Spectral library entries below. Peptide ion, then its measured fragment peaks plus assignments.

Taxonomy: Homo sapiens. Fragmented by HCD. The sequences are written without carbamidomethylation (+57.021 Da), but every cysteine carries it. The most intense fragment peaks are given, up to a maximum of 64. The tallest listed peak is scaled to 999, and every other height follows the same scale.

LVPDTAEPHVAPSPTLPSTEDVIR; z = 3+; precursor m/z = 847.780
181.097 24
181.971 16
185.091 28 internal-PS
185.165 218 a2
191.118 24
213.087 37 internal-PD
213.159 86 b2
235.120 23 internal-PH
268.126 23
294.182 27
385.169 21 internal-PDTA
387.268 35 y3
424.202 29
458.739 314 y8++
459.721 41
463.456 22
514.215 44 internal-PDTAE
538.229 36
542.763 29
605.343 33
614.337 40 y11++
614.832 45
637.754 31
641.806 283
650.809 126
684.341 24
693.357 34
698.358 93
706.358 43 b14++
707.356 76
732.384 77 y6
734.334 34
741.904 35 y14++
748.319 35
771.062 29
771.383 28
783.492 158
805.381 37
819.419 136 y7
899.451 37 y8-NH3
908.493 41 y17++
908.983 34
916.472 999 y8
918.429 189
1029.549 75 y9
1059.049 38 y20++
1102.515 87
1133.571 35
1145.514 37
1165.089 304 y22++
1196.722 26
1227.653 86 b12
1300.603 44
1395.746 33
1411.757 179 y13
1413.692 107
1482.769 162 y14
Reliability: 99%

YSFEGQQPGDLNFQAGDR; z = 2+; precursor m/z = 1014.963
111.675 17
113.465 15
120.082 116 imm F
136.077 25 imm Y
155.665 18
175.120 48 y1
213.088 48
215.935 22
233.131 34
261.125 31
262.236 22
275.129 25
277.120 43 internal-FE
277.877 24
293.968 23
297.123 42 internal-EGQ-H2O
313.025 33
315.135 27 internal-EGQ
347.169 64 y3
350.985 30
376.155 309
378.168 30
380.163 123 b3-H2O
401.604 26
405.871 61
418.212 87 y4
448.231 46
475.222 118
511.224 38
512.226 111
527.216 35 b4
539.220 115
540.221 184
546.268 34 y5
595.290 30 y11++
610.296 51
637.275 30
638.293 44
639.291 163
676.313 32 y6-NH3
693.339 42 y6
729.336 99
757.334 60
799.321 33
800.337 34
807.380 129 y7
822.353 63 b7-H2O
840.362 51 b7
851.365 62
869.360 54
915.358 140
920.466 131 y8
986.439 147
996.000 42
1079.569 36
1092.517 43 y10
1189.568 999 y11
1300.588 65 y12-NH3
1317.622 104 y12
1318.597 39 b12-H2O
1502.693 48 y14
Reliability: 99%

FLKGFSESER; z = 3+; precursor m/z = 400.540
110.911 27
116.975 20
119.423 21
120.081 517 imm F
120.088 25
126.056 26
129.102 999
129.111 55
129.447 23
136.076 35
158.093 38 y1-NH3
175.119 431 y1
189.086 34
193.097 38
210.109 59
211.114 59
212.125 180
231.150 84
233.165 226 a2
276.171 213
283.179 43
304.161 150 y2
309.877 34
391.193 658 y3
452.269 56
470.233 77 y8++
480.263 59
503.222 54
520.233 142 y4
607.266 217 y5
608.279 48
754.329 44 y6
793.350 54 y7-H2O
794.353 60
811.359 866 y7
932.972 49
1099.478 57
Reliability: 99%